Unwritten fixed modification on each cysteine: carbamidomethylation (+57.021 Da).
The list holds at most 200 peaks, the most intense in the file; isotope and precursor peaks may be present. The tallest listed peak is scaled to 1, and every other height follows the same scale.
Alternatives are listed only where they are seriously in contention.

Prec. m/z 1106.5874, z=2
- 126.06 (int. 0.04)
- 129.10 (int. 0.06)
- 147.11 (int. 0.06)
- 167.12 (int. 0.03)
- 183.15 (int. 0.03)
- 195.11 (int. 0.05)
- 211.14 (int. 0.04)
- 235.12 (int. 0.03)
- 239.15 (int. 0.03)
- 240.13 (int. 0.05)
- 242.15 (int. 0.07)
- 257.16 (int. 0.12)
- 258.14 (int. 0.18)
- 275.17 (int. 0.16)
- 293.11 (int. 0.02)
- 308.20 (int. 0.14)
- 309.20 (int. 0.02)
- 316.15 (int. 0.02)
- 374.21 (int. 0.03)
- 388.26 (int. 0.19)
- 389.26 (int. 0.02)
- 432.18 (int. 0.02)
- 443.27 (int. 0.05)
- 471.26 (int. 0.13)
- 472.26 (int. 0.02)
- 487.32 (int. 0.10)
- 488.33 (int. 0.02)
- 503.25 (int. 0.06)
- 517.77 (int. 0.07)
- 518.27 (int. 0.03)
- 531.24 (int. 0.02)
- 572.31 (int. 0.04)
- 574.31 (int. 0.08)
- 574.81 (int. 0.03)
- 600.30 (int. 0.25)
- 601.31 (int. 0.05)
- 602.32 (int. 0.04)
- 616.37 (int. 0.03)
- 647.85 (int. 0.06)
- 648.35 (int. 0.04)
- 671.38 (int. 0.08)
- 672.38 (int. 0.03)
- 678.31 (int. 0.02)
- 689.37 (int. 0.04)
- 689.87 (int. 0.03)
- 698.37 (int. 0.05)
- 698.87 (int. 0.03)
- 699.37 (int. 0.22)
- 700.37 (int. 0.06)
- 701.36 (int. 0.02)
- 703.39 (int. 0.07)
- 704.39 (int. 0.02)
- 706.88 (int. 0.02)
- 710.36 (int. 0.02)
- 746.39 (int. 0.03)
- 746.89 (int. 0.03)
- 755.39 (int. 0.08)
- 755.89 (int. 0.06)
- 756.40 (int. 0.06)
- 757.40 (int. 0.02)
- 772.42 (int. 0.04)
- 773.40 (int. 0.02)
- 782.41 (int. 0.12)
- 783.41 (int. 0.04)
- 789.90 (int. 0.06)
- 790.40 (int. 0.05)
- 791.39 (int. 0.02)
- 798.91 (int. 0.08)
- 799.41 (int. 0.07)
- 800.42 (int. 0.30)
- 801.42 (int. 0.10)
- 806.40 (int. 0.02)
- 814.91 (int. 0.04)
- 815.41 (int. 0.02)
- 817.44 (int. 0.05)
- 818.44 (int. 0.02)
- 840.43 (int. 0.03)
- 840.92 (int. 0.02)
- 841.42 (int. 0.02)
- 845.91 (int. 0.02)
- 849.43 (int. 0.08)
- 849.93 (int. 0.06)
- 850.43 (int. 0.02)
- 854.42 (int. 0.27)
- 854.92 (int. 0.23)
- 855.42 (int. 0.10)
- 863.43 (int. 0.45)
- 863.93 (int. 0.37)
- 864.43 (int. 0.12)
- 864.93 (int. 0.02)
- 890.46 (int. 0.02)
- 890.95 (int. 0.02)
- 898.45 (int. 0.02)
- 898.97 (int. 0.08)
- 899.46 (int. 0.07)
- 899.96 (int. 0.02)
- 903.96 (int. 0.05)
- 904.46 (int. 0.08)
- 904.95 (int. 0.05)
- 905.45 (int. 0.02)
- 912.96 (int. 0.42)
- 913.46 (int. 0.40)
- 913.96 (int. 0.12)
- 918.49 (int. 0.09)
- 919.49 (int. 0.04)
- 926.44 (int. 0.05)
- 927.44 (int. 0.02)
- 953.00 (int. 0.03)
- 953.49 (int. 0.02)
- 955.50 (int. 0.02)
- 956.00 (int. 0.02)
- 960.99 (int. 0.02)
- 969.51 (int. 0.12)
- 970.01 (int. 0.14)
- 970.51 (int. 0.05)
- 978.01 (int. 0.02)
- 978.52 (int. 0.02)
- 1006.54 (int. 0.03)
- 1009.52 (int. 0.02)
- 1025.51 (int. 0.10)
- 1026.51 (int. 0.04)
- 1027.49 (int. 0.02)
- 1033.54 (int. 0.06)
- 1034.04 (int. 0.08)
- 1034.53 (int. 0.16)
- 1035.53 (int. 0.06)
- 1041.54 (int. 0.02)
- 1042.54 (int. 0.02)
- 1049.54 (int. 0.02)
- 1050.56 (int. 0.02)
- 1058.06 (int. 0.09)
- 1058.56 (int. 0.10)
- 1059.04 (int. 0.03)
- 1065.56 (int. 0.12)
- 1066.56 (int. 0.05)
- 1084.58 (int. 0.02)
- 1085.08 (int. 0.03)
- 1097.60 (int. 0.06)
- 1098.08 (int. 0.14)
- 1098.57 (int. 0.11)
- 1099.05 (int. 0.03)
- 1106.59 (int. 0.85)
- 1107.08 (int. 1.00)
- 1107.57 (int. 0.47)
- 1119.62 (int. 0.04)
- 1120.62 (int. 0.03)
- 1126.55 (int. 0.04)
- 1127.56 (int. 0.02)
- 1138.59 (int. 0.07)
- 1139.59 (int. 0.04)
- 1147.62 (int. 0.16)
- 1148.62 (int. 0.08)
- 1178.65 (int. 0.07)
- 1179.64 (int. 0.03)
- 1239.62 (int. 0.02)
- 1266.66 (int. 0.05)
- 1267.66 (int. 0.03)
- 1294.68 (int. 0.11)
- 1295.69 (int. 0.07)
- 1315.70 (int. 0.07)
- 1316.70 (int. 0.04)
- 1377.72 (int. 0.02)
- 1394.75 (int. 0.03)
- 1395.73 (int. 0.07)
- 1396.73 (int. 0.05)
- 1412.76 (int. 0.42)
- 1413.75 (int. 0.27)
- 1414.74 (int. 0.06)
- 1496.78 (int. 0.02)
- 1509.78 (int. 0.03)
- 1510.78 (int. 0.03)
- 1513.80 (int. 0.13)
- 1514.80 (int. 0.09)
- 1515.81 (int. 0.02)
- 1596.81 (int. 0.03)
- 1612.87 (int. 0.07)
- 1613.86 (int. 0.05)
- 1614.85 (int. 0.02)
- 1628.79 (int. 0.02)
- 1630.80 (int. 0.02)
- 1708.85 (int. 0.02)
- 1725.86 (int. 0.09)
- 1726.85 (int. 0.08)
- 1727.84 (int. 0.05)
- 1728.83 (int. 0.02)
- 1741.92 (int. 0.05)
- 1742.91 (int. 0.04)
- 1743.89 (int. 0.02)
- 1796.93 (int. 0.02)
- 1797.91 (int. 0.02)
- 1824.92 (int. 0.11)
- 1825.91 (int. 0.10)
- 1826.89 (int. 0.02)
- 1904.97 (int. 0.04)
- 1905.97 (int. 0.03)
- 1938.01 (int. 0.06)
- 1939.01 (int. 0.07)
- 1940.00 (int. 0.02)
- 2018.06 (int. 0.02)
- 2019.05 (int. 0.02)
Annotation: [(129.10, "y1-H2O"), (147.11, "y1"), (167.12, "a2"), (183.15, "int. PL-CO"), (195.11, "b2"), (211.14, "int. PL"), (235.12, "int. PH"), (242.15, "int. IQ"), (257.16, "y2-H2O"), (258.14, "y2-NH3"), (275.17, "y2"), (293.11, "int. YE"), (308.20, "b3"), (309.20, "b3 iso1"), (316.15, "int. SEV"), (374.21, "int. PLY"), (388.26, "y3"), (389.26, "y3 iso1"), (432.18, "int. TNSE"), (443.27, "a4"), (471.26, "b4"), (472.26, "b4 iso1"), (487.32, "y4"), (488.33, "y4 iso1"), (503.25, "int. PLYE"), (517.77, "b9(2+)"), (518.27, "b9(2+) iso1"), (572.31, "a5"), (574.31, "b10(2+)"), (574.81, "b10(2+) iso1"), (600.30, "b5"), (601.31, "b5 iso1"), (602.32, "int. PLYEV"), (616.37, "y5"), (647.85, "b11(2+)"), (648.35, "b11(2+) iso1"), (671.38, "a6"), (672.38, "a6 iso1"), (689.37, "b12-H2O(2+)"), (689.87, "b12-H2O(2+) iso1"), (698.37, "b12(2+)"), (698.87, "b12(2+) iso1"), (699.37, "b6"), (700.37, "b6 iso1"), (706.88, "y12(2+)"), (710.36, "int. PHLFTN"), (746.39, "b13-H2O(2+)"), (746.89, "b13-H2O(2+) iso1"), (755.39, "b13(2+)"), (755.89, "b13(2+) iso1"), (772.42, "a7"), (782.41, "b7-H2O"), (783.41, "b7-H2O iso1"), (789.90, "b14-H2O(2+)"), (790.40, "b14-H2O(2+) iso1"), (798.91, "b14(2+)"), (799.41, "b14(2+) iso1"), (800.42, "b7"), (801.42, "b7 iso1"), (817.44, "y7"), (818.44, "y7 iso1"), (854.42, "b15-H2O(2+)"), (854.92, "b15-H2O(2+) iso1"), (855.42, "b15-H2O(2+) iso2"), (863.43, "b15(2+)"), (863.93, "b15(2+) iso1"), (864.43, "b15(2+) iso2"), (864.93, "b15(2+) iso3"), (903.96, "b16-H2O(2+)"), (904.46, "b16-NH3(2+)"), (904.95, "b16-NH3(2+) iso1"), (905.45, "b16-NH3(2+) iso2"), (912.96, "b16(2+)"), (913.46, "b16(2+) iso1"), (913.96, "b16(2+) iso2"), (918.49, "y8"), (919.49, "y8 iso1"), (953.00, "y16(2+)"), (953.49, "y16(2+) iso1"), (960.99, "b17-NH3(2+)"), (969.51, "b17(2+)"), (970.01, "b17(2+) iso1"), (970.51, "b17(2+) iso2"), (1006.54, "a9"), (1033.54, "b18(2+)"), (1034.04, "b18(2+) iso1"), (1034.53, "b9"), (1035.53, "b9 iso1"), (1049.54, "y18-NH3(2+)"), (1058.06, "y18(2+)"), (1058.56, "y18(2+) iso1"), (1065.56, "y9"), (1066.56, "y9 iso1"), (1098.08, "prec-NH3(2+)"), (1106.59, "prec(2+)"), (1119.62, "a10"), (1120.62, "a10 iso1"), (1147.62, "b10"), (1148.62, "b10 iso1"), (1178.65, "y10"), (1179.64, "y10 iso1"), (1294.68, "b11"), (1295.69, "b11 iso1"), (1315.70, "y11"), (1316.70, "y11 iso1"), (1377.72, "b12-H2O"), (1394.75, "y12-H2O"), (1395.73, "b12"), (1396.73, "b12 iso1"), (1412.76, "y12"), (1413.75, "y12 iso1"), (1414.74, "y12 iso2"), (1496.78, "y13-NH3"), (1509.78, "b13"), (1510.78, "b13 iso1"), (1513.80, "y13"), (1514.80, "y13 iso1"), (1515.81, "y13 iso2"), (1596.81, "b14"), (1612.87, "y14"), (1613.86, "y14 iso1"), (1725.86, "b15"), (1741.92, "y15"), (1796.93, "a16"), (1824.92, "b16"), (1825.91, "b16 iso1"), (1904.97, "y16"), (1905.97, "y16 iso1"), (1938.01, "b17"), (1939.01, "b17 iso1"), (1940.00, "b17 iso2"), (2018.06, "y17"), (2019.05, "y17 iso1")]
Peptide call: PPLYEVTPHLFTNSEVIQK 0.99
Molecular formula: C103H158N24O30 | Precursor error: +1.2 ppm | Explained intensity: 76% | Bond coverage: 18 of 18 | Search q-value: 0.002 | Cleavage: one end was not made by the enzyme | Order not shown by the fragments: none

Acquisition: The peptides result from digestion with trypsin. The instrument used was Q Exactive HF.